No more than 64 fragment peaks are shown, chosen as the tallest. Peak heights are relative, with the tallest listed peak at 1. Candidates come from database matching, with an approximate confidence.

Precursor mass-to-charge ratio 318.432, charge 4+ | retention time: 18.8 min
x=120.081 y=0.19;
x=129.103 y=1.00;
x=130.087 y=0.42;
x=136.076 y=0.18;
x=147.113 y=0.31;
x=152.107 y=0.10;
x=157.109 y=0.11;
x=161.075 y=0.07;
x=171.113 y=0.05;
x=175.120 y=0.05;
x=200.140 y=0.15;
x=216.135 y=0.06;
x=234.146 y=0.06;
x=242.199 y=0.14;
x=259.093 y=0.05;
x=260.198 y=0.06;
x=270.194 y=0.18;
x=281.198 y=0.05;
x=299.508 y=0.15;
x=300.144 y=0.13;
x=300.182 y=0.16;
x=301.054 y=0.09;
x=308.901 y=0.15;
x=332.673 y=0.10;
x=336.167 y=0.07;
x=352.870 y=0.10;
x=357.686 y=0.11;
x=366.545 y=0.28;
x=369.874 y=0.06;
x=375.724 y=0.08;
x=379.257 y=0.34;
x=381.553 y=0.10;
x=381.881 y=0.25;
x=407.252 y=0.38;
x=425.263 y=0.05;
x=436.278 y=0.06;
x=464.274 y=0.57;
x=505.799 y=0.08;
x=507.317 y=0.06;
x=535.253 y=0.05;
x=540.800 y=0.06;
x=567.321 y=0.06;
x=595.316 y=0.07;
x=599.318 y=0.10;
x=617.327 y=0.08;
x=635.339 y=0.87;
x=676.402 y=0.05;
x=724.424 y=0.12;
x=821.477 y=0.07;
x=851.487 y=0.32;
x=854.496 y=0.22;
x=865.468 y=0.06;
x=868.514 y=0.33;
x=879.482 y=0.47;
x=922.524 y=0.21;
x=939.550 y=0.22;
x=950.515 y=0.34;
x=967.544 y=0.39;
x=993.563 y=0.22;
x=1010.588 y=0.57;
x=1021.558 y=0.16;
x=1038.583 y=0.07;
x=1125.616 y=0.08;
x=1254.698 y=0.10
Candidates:
* RLHGMSSKNIK | high, 99%
Molecular formula: C53H95N19O15S
Share of listed intensity explained: 31%
Bonds covered: 6 of 10
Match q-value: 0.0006
Organism: Homo sapiens
Stretches of unproven order: R1-L2, S6-N9
What each peak is:
129.10	y1-H2O
464.27	b4
130.09	y1-NH3
407.25	b3
379.26	a3
147.11	y1
270.19	b2
242.20	a2
332.67	b6-H2O++
595.32	b5
260.20	y2
567.32	a5
436.28	a4
676.40	y6

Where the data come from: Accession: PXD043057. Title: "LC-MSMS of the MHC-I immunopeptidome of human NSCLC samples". Sample source (organism): Homo sapiens. The sample: material: lung tumor tissue; clinical group: non-small cell lung carcinoma; extract: MHC class I immunoprecipitation (W6/32), eluted peptides. The peptides were analyzed without enzymatic digestion. Note that the instrument was orbitrap.